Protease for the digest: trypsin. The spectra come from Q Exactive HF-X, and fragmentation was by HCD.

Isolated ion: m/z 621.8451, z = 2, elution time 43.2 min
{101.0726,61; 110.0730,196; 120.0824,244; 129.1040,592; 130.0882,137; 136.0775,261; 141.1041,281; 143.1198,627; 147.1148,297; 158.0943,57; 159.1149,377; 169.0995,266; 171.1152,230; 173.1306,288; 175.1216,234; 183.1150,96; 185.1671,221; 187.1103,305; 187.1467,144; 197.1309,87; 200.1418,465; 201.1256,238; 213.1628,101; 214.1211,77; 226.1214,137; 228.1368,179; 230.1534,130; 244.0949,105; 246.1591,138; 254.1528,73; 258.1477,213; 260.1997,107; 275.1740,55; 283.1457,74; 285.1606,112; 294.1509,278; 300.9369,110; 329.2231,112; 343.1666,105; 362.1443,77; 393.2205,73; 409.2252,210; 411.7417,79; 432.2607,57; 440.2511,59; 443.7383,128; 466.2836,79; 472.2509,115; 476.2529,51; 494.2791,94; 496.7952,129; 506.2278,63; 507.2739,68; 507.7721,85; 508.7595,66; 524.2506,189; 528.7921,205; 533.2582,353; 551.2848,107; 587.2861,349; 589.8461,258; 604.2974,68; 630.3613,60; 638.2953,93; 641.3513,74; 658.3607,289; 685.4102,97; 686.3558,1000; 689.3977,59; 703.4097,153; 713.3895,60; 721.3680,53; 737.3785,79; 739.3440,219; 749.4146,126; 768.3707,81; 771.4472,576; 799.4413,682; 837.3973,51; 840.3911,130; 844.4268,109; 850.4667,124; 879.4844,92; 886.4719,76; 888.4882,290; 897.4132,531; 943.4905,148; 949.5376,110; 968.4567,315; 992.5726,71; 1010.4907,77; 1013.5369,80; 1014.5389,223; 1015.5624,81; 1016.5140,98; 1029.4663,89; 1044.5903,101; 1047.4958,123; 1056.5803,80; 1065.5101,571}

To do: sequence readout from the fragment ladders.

The precursor sits at m/z 621.8451 with charge 2+, so the neutral mass is 1241.676 Da.

y series, reading in from the C-terminus, initial value water plus a proton (19.018):
y1 147.1148: +128.0970 = K
y2 294.1509: +147.0361 = M(+15.99)
y3 393.2205: +99.0696 = V
y? 749.4146: +356.1941 = residues not identified by this step
y? 886.4719: +137.0573 = H
y? 943.4905: +57.0186 = G
y? 1056.5803: +113.0898 = L/I
Last y ion to whole peptide (MH+): 186.10 = possibly S + V

b ions, from the N-terminus, starting at a proton (1.007):
b2 187.1103: +186.1030 = possibly S + V
b? 494.2791: +307.1688 = residues not identified by this step
b? 737.3785: +243.0994 = possibly D + Q, or E + N, or G + W
b? 850.4667: +113.0882 = L/I
b? 949.5376: +99.0709 = V
Remaining mass between the last b ion and MH+ - H2O: 275.13 = possibly F + Q, or K + M(+15.99)

That gives <gap 186.1030>LGH<gap 243.0994>LVM[+15.9949]K; these steps do not settle the rest. L is written for L/I.

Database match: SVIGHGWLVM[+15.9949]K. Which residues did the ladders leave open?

- SV: calculated 186.100, observed 186.1030
- GW: calculated 243.101, observed 243.0994
The peptide's calculated mass is 1241.659 Da.

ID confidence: very strong, 99%
Marked peaks: imm(H) = 110.07, y1-H2O+ = 129.10, y1-NH3+ = 130.09, y1+ = 147.11, a2+ = 159.11, b2-H2O+ = 169.10, b2+ = 187.11, y2-CH4SO+ = 230.15, y2+ = 294.15, y3-CH4SO+ = 329.22, y3+ = 393.22, y7-CH4SO++ = 411.74, y8-CH4SO++ = 440.25, y7++ = 443.74, a5+ = 466.28, y8++ = 472.25, b5+ = 494.28, y9-CH4SO++ = 496.80, y9++ = 528.79, precursor-CH4SO++ = 589.85, y6-CH4SO+ = 685.41, b7+ = 737.38, y6+ = 749.41, b8+ = 850.47, y7+ = 886.47, y8+ = 943.49, b9+ = 949.54, y9+ = 1056.58
Probable second peptide in the scan: RPMMAVIPAGTTNDYAR/3 at m/z 621.98, with y1+ = 175.12, y2+ = 246.16, y3+ = 409.23, y4+ = 524.25, b5+ = 587.29, y5+ = 638.30, b6+ = 686.36, y6+ = 739.34, b7+ = 799.44, y7+ = 840.39, y8+ = 897.41, y9+ = 968.46, y10+ = 1065.51